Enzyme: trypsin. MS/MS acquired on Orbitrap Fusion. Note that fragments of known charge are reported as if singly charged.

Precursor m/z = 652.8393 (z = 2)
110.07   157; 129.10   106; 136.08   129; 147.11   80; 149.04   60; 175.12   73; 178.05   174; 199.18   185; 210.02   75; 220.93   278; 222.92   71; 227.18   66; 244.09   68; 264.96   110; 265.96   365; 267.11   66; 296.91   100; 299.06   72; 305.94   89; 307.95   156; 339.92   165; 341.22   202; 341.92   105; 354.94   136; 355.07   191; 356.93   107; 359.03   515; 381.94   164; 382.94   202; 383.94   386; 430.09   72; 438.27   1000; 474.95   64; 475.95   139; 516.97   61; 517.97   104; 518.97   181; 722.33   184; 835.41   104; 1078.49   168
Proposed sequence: LLNELSETTER [very likely, 90%]
Modifications: none
Molecular formula: C54H93N15O22
Calculated monoisotopic mass: 1303.6620 Da
Order not shown by the fragments: S6-E10
Labelled peaks: [(175.12, "y1"), (199.18, "a2"), (227.18, "b2"), (341.22, "b3"), (722.33, "y6"), (835.41, "y7"), (1078.49, "y9")]